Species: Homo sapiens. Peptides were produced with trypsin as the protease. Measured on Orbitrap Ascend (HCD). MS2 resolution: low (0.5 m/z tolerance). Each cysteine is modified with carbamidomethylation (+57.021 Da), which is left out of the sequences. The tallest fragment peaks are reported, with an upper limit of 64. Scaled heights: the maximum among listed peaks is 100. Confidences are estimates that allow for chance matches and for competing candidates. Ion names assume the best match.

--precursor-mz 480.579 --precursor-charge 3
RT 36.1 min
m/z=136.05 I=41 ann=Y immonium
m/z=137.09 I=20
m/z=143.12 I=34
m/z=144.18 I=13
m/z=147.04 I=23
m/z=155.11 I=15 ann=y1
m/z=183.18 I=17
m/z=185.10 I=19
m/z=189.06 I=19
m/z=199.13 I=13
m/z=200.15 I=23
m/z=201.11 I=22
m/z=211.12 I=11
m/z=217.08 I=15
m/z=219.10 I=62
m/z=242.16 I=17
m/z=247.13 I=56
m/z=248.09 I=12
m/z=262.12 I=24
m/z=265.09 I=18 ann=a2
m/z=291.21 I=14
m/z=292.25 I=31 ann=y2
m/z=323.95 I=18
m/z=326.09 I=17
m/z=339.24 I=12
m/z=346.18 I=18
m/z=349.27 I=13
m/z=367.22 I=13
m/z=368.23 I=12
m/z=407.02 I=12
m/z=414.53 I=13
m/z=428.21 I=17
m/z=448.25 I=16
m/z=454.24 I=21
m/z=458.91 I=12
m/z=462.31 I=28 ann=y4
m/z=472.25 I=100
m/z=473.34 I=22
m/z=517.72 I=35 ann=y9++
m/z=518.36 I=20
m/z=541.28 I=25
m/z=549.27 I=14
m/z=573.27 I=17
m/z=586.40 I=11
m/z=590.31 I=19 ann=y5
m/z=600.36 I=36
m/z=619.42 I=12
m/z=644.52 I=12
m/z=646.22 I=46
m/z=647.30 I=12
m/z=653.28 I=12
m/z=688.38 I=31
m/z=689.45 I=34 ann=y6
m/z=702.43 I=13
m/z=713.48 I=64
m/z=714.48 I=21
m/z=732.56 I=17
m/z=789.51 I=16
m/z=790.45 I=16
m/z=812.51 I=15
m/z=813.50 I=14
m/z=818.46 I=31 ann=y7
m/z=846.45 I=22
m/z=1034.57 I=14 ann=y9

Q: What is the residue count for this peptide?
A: It has 12 residues.

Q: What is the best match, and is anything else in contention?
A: EYLSEEVQAVHK(+8.01)
Reliability: confident

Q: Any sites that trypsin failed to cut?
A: Count: 0.

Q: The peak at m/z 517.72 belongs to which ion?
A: m/z 517.72 is assigned as y9++, that is, the last 9 residues (SEEVQAVHK), charge 2+.

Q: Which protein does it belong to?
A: Ubiquitin carboxyl-terminal hydrolase 39 (USP39, Q53GS9), residues 482 to 493.